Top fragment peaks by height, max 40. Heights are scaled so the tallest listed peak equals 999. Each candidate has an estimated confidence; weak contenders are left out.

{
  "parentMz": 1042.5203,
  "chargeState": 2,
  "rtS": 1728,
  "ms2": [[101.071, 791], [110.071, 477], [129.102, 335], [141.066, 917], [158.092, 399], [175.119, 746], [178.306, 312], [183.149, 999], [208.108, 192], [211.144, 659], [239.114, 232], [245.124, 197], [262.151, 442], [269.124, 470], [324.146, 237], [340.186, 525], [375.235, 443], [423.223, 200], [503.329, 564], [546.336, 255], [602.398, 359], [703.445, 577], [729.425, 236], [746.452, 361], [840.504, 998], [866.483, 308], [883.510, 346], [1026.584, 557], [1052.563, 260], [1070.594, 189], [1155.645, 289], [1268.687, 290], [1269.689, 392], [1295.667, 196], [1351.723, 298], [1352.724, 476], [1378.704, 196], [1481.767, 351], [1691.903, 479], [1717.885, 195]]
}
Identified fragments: none
Suggested sequence: not identified
Observed mass: 2083.026 Da

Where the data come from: Sampled organism(s): Scylla paramamosain. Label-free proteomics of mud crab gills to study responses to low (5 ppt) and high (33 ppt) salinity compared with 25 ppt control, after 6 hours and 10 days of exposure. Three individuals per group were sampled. Gill proteins extracted with 8 M urea and sonication, cleaned up, separated by SDS-PAGE in five fractions, in-gel trypsin digestion, fractions pooled; C18 nanoLC with 194 min gradient on Orbitrap Fusion Lumos, DDA HCD; MaxQuant LFQ. The protein sample was treated with trypsin for digestion. Fragmentation: HCD; instrument: Orbitrap Fusion Lumos.